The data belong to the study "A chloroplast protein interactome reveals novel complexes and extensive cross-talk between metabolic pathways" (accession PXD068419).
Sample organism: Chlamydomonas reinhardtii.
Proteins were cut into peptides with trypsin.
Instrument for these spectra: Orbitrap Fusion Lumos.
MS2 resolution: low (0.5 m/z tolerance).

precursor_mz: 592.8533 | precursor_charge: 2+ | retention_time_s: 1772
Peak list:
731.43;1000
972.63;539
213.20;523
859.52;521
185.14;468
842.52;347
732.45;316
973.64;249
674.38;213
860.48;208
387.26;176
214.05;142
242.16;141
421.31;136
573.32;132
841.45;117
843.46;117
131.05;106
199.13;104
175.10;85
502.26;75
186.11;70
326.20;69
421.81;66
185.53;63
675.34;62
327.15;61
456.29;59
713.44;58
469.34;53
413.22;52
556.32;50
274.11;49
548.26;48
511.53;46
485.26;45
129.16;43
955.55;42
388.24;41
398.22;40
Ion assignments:
- 175.10: y1
- 274.11: y2
- 387.26: y3
- 502.26: y4
- 573.32: y5
- 674.38: y6
- 731.43: y7
- 859.52: y8
- 972.63: y9
- 213.20: b2
- 326.20: b3
- 485.26: y4-17
- 556.32: y5-17
- 713.44: y7-18
- 841.45: y8-18
- 421.31: y8-18^2
- 955.55: y9-17
- 185.14: a2
- 388.24: y3 isotope
- 675.34: y6 isotope
- 732.45: y7 isotope
- 860.48: y8 isotope
- 973.64: y9 isotope
Peptide call: VLLQGTADLVR [0.99]
Mods: none; Theoretical neutral mass: 1183.6925 Da; Precursor error: -0.4 ppm; Intensity explained: 77%; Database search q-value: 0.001; Protein's organism: Chlamydomonas reinhardtii; Neutral mass: 1183.692 Da; Order not shown by the fragments: V1-L2